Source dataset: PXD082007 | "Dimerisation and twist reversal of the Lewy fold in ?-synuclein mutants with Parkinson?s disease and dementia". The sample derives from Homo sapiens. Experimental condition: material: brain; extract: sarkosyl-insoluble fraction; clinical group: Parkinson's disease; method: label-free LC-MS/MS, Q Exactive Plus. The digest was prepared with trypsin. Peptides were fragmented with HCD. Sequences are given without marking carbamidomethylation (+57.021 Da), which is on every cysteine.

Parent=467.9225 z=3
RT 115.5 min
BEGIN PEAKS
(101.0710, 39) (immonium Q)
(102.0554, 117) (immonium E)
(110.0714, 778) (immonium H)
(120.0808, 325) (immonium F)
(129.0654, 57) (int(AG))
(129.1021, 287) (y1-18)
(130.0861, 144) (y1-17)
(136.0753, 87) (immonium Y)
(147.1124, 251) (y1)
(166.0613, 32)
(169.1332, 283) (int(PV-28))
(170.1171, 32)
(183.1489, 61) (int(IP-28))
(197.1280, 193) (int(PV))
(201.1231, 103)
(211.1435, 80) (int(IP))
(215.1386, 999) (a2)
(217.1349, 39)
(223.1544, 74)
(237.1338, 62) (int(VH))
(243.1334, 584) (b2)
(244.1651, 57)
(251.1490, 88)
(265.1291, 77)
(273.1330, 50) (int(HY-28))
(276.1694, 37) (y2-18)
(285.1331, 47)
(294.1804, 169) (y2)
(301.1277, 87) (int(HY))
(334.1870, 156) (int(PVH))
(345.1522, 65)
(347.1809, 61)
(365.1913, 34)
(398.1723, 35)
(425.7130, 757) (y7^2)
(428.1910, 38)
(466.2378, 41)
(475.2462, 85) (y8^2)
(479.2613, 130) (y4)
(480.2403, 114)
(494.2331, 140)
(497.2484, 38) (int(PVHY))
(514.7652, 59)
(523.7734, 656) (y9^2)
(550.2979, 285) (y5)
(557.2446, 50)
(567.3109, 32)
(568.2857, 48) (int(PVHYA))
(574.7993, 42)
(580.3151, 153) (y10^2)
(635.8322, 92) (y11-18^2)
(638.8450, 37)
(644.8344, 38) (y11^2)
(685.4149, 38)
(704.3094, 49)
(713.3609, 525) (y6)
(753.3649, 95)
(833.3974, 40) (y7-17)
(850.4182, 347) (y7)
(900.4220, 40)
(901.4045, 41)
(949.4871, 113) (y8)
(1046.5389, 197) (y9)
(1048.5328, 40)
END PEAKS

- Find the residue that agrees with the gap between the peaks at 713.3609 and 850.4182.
  With a residue mass of 137.0589, histidine (H) matches the gap of 137.0573.

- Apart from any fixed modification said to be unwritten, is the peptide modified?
  None to report.

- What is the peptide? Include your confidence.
  IEIPVHYAGQFK, probability 99%

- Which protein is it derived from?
  GRB2-associated and regulator of MAPK protein 1 (GAREM1, Q9H706), residues 80 to 91.